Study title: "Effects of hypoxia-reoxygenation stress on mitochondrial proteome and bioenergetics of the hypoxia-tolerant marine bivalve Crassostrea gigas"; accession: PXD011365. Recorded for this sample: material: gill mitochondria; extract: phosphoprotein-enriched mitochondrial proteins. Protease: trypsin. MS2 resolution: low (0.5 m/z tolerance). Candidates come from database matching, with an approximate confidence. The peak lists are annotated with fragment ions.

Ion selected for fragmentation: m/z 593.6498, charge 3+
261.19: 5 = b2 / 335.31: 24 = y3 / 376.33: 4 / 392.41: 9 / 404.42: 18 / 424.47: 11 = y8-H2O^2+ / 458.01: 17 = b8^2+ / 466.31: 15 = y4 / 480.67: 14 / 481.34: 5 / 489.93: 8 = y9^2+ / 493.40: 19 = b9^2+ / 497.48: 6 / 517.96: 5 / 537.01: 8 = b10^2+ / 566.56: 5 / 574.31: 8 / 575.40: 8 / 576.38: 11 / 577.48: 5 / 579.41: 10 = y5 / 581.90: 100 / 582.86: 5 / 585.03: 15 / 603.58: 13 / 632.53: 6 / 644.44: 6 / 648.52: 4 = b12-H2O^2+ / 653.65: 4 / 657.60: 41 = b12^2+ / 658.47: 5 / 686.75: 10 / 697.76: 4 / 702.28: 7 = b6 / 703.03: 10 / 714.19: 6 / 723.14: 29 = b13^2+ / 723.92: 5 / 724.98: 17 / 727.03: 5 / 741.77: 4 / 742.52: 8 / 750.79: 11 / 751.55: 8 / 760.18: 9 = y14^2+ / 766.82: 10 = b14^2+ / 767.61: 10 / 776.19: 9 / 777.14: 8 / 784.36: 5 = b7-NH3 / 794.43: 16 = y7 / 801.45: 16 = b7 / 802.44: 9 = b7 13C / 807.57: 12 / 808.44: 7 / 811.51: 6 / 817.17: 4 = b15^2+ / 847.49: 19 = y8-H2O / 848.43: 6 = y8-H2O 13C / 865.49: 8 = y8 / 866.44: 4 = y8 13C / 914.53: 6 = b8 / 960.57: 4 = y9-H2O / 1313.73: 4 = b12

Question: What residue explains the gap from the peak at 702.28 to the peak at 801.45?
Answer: The two peaks differ by 99.17; this matches valine (V), residue mass 99.07.

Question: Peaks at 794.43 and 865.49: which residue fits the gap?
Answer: Spacing 71.06 -> alanine (A), residue mass 71.04.

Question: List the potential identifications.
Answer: LFENPTVLASQIMSTK
Estimated probability: 99%
Not ruled out: none

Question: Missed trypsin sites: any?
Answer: Missed cleavages: none.

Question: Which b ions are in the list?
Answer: b2, b6, b7, b8, b9, b10, b12, b13, b14 and b15.